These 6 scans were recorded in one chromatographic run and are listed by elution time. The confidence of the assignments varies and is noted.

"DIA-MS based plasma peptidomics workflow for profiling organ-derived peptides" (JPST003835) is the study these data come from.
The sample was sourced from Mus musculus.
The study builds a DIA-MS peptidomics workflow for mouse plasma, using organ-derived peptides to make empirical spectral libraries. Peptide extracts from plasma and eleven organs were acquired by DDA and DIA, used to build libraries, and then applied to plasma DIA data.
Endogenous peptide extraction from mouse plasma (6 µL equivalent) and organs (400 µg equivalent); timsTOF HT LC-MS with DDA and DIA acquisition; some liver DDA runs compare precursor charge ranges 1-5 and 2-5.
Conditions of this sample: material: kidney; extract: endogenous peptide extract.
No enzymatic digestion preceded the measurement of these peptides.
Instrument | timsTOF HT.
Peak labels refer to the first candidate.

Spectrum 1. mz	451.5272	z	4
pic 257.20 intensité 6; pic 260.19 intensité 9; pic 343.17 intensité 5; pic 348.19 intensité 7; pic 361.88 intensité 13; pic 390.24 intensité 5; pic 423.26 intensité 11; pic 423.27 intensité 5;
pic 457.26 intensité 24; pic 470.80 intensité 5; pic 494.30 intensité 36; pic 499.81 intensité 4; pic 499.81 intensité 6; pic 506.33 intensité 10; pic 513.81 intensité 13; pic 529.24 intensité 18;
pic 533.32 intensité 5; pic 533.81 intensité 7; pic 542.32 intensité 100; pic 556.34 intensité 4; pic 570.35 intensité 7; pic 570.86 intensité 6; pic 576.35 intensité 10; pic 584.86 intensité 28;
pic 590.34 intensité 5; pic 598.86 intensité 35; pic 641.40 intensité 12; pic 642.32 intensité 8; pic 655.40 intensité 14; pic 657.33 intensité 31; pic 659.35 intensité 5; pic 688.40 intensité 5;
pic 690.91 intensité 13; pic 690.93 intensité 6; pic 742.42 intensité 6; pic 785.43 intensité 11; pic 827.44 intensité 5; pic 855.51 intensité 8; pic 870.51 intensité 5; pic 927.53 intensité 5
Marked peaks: 260.19 (y2 +LK); 423.26 (y3 +Y); 494.30 (y4 +A); 542.32 (b10^2); 361.88 (b10^3); 598.86 (b11^2 +L); 655.40 (b12^2 +I); 690.91 (b13^2 +A); 533.32 (b10-H2O^2); 533.81 (b10-NH3^2); 590.34 (b11-NH3^2); 257.20 (internal KK); 343.17 (internal GER)
Ranking:
1. GIKKKGERADLIAYLK (prob. 90%)
Precursor mass error: +1.0 ppm
Protein: Cytochrome c, somatic (Cycs, P62897)
Species: Mus musculus
Precursor neutral mass: 1802.080 Da
Stretches of unproven order: G1-D10, L15-K16

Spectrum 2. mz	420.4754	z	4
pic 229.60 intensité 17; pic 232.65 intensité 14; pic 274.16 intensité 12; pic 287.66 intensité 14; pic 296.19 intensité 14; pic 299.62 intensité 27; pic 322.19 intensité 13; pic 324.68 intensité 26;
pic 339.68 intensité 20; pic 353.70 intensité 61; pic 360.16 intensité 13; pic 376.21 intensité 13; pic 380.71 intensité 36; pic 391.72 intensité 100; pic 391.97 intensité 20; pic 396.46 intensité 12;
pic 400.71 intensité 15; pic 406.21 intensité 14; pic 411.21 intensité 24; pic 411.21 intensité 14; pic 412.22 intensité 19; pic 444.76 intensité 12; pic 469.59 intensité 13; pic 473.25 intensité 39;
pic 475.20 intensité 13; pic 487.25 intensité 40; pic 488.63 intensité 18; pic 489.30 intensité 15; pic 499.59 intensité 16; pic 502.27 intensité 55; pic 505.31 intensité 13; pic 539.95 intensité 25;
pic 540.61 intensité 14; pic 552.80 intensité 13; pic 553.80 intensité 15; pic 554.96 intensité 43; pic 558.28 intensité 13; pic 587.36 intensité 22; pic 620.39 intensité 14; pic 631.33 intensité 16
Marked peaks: 353.70 (y5^2); 502.27 (y8^2 +PAE); 552.80 (y9^2 +T); 487.25 (b8^2); 411.21 (b3-NH3); 558.28 (b4-NH3)
Ranking:
1. RRDFTPAELRRFD (prob. 90%)
Precursor mass error: +1.5 ppm
Protein: Membrane-associated progesterone receptor component 1 (Pgrmc1, O55022)
Species: Mus musculus
Precursor neutral mass: 1677.872 Da
Stretches of unproven order: R1-F4, P6-E8, L9-D13

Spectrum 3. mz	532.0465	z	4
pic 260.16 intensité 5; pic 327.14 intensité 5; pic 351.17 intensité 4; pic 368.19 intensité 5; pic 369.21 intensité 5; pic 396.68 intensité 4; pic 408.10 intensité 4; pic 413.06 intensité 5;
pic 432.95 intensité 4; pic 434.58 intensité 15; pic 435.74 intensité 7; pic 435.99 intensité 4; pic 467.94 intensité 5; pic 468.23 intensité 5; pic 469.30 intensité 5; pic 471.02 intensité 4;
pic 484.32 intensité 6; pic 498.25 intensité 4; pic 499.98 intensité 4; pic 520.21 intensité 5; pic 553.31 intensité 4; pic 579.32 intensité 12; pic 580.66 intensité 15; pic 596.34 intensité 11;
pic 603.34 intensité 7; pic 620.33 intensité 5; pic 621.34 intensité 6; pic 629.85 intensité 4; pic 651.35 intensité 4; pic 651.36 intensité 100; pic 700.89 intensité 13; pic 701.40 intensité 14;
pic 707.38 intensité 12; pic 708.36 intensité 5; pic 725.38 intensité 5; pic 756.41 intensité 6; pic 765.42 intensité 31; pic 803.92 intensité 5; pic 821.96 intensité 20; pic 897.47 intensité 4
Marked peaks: 620.33 (y5); 553.31 (y9^2); 651.36 (y11^2 +PV); 434.58 (y11^3); 700.89 (y12^2 +V); 765.42 (y13^2 +E); 821.96 (y14^2 +I); 580.66 (y15^3 +P); 596.34 (b6); 725.38 (b7 +E); 756.41 (y13-H2O^2); 368.19 (b4-H2O); 707.38 (b7-H2O); 708.36 (b7-NH3); 369.21 (internal TGPI); 701.40 (y12^2 M+1)
Ranking:
1. QVTGPIEVPVVRTEERKTS (prob. 90%)
Precursor mass error: +1.4 ppm
Protein: Cysteine-rich protein 2 (Crip2, Q9DCT8)
Species: Mus musculus
Precursor neutral mass: 2124.157 Da
Stretches of unproven order: Q1-G4, P9-V10, V11-E14, E15-S19

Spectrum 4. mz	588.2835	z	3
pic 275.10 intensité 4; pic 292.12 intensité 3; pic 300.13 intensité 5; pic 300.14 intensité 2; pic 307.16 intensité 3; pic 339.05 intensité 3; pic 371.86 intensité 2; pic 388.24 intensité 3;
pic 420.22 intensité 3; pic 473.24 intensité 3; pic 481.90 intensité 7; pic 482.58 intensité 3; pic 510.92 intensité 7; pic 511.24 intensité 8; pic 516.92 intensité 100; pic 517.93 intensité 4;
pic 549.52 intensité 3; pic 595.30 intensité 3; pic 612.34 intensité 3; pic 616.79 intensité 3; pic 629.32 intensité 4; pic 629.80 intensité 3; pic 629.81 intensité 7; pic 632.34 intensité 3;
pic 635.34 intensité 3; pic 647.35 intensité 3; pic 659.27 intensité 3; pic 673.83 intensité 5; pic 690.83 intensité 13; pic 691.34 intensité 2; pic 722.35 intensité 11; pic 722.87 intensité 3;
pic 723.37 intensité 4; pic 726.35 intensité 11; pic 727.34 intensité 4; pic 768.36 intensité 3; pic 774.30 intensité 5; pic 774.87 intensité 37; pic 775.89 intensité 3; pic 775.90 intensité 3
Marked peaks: 292.12 (y2 +WS); 420.22 (y3 +K); 647.35 (y5 +NI); 690.83 (y11^2); 726.35 (y12^2 +A); 774.87 (y13^2 +P); 516.92 (y13^3); 616.79 (y10-NH3^2); 659.27 (internal PAMTEE)
Ranking:
1. DVPAMTEEDKNIKWS (prob. 90%)
Precursor mass error: +2.4 ppm
Protein: Elongation factor Tu, mitochondrial (Tufm, Q8BFR5)
Species: Mus musculus
Precursor neutral mass: 1761.829 Da
Stretches of unproven order: D1-V2, M5-K10, N11-I12, W14-S15

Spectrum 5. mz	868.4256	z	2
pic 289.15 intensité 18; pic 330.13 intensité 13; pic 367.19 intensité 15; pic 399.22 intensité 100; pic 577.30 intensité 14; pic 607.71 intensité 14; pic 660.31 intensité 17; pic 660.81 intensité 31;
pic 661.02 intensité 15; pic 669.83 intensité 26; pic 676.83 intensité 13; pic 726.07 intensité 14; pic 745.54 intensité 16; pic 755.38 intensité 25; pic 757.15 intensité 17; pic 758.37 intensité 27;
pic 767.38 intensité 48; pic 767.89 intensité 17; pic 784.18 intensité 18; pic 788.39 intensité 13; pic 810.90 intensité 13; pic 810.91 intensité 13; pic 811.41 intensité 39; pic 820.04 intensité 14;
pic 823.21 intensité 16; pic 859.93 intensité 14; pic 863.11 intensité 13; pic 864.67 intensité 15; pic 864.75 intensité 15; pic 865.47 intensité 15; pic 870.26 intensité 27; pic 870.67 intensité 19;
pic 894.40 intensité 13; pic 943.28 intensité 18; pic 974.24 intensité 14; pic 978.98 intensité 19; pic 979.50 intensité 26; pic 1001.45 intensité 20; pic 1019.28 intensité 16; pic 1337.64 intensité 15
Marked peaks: 399.22 (y4); 767.38 (b7); 1337.64 (b13); 810.90 (b16^2 +PVS); 660.31 (b13-H2O^2); 660.81 (b13-NH3^2); 758.37 (b15-H2O^2); 859.93 (precursor-NH3^2)
Ranking:
1. TRGPPEEDAPSSLPVSP (prob. 60%)
2. something else (prob. 40%)
Precursor neutral mass: 1734.837 Da

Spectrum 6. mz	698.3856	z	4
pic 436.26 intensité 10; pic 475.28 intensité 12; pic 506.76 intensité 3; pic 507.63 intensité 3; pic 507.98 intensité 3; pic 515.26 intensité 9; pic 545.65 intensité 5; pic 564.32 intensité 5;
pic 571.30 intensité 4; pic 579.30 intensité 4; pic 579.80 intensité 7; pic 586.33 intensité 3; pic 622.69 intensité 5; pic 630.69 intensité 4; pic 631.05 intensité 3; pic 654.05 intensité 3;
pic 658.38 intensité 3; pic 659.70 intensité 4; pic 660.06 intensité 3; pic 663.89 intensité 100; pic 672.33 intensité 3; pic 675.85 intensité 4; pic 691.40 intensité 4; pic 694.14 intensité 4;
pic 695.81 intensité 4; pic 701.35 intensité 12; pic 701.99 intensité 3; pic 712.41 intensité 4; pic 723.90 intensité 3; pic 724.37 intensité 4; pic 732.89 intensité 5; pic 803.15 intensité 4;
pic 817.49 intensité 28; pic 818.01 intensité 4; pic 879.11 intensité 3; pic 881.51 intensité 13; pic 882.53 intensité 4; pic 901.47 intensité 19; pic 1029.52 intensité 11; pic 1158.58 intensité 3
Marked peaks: 586.33 (y4); 701.35 (y5 +D); 901.47 (y7 +SL); 1029.52 (y8 +Q); 515.26 (y8^2); 579.30 (y9^2 +Q); 732.89 (y12^2 +PPL); 663.89 (b12^2); 712.41 (b13^2 +P); 475.28 (b13^3); 507.63 (b14^3 +P); 817.49 (b15^2 +L); 881.51 (b16^2 +Q); 630.69 (b17^3 +Q); 659.70 (b18^3 +S); 675.85 (y11-NH3^2); 724.37 (y12-NH3^2); 694.14 (precursor-NH3^4); 436.26 (internal PPLQ); 564.32 (internal PPLQQ)
Ranking:
1. KAHQDALPRLPVPPLQQSLDYYLK (prob. 90%)
Precursor mass error: -3.4 ppm
Protein: Carnitine O-acetyltransferase (Crat, P47934)
Species: Mus musculus
Precursor neutral mass: 2789.513 Da
Stretches of unproven order: K1-V12, Y21-K24